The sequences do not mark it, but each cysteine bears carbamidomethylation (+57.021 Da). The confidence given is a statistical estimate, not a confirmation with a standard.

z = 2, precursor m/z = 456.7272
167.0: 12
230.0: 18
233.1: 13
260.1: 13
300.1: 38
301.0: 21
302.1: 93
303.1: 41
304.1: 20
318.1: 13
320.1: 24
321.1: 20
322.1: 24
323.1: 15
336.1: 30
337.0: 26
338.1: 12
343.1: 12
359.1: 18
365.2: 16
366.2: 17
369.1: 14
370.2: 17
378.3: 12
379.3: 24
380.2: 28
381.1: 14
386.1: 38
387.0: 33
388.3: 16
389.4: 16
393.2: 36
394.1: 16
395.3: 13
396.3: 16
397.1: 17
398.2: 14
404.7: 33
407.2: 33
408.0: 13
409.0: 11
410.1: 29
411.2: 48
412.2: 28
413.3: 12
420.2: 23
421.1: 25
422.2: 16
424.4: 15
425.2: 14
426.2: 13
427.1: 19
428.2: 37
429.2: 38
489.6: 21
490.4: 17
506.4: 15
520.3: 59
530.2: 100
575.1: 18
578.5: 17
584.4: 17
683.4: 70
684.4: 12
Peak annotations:
mz,ion
260.1,y2+
407.2,y3+
520.3,y4+
683.4,y5+
230.0,b2+
393.2,b3+
506.4,b4+
365.2,a3+
684.4,y5+ isotope
Candidate: NDYIM[Oxidation]LK, probability 90%
PTMs: oxidation on M5; Molecular formula: C40H65N9O13S; Calculated monoisotopic mass: 911.4423 Da; Mass error: -2.6 ppm; Intensity explained: 17%; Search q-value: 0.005; Source protein: Ribosomal protein L13 (TCDM_02783, V5B599)

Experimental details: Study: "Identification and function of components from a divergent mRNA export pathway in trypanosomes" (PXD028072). Species of origin: Trypanosoma cruzi Dm28c. Recorded for this sample: strain: Dm28c; genotype: wild type. Proteins were subjected to digestion with trypsin. The instrument in this experiment was LTQ Orbitrap XL ETD. Fragment masses are of low resolution, good to about 0.5 m/z.